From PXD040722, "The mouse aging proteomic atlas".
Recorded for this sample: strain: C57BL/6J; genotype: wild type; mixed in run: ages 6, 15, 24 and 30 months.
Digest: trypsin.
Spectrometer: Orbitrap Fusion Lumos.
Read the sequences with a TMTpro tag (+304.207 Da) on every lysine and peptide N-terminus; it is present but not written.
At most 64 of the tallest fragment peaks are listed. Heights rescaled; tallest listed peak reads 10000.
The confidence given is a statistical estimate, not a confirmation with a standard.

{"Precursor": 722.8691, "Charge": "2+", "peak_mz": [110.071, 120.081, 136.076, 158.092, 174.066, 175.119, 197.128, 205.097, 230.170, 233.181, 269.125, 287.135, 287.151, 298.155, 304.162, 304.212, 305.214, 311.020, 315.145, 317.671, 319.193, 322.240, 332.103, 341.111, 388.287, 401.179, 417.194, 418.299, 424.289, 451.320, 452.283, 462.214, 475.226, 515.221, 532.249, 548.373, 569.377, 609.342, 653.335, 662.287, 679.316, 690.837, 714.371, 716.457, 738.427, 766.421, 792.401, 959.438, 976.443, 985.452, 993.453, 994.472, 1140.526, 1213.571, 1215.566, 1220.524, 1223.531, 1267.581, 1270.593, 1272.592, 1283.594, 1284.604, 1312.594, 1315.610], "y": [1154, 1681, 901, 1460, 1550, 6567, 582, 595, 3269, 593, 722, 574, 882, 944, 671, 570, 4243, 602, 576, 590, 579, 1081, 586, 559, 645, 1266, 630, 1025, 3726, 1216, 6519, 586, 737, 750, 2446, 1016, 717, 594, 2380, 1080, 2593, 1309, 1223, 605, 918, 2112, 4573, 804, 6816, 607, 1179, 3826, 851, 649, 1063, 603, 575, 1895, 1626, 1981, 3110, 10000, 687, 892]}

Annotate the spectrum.
mz,ion
175.119,y1
304.162,y2
475.226,y4
532.249,y5
679.316,y6
993.453,y8
452.283,b1
766.421,b3
158.092,y1-NH3
287.135,y2-NH3
401.179,y3-NH3
515.221,y5-NH3
662.287,y6-NH3
424.289,a1
738.427,a3
462.214,internal WQF
120.081,imm. F
305.214,intact tag

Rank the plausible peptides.
FWQFGGNER [99%]

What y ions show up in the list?
y1, y2, y4, y5, y6 and y8.

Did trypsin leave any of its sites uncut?
Zero.

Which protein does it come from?
Glycine N-acyltransferase-like protein (Gm4952, Q5FW57), residues 184 to 192.

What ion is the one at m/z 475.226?
The annotation at m/z 475.226 is y4, which stands for the last 4 residues (GNER), charge 1+.